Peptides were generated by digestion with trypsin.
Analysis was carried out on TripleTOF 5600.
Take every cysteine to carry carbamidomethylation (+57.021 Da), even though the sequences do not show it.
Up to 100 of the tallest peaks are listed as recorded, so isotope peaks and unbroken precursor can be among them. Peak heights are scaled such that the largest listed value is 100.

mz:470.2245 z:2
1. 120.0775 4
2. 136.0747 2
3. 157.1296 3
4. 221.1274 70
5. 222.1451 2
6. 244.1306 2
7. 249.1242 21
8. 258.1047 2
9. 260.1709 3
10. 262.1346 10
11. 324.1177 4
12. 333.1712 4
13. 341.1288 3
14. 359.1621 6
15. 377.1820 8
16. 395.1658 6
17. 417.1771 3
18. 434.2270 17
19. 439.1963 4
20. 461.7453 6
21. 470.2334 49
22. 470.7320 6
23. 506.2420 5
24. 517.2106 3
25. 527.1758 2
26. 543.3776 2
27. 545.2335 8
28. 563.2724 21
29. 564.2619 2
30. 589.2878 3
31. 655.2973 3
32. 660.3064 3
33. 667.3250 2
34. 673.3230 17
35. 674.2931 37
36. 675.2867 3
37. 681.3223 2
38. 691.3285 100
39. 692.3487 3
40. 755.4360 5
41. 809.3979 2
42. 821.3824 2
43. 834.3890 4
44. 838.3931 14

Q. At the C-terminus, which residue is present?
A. The residue is lysine (K).

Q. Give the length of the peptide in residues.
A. It has 8 residues.

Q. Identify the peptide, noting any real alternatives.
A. TFQETADK
Confidence: 99%
Also possible: nothing close

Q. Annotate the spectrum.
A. y2 +DK at 262.1346, y3 +A at 333.1712, y4 +T at 434.2270, y5 +E at 563.2724, y6 +Q at 691.3285, y7 +F at 838.3931, b2 +TF at 249.1242, b3 +Q at 377.1820, y2-H2O at 244.1306, y6-H2O at 673.3230, y6-NH3 at 674.2931, y7-NH3 at 821.3824, b6-H2O at 660.3064, a2 at 221.1274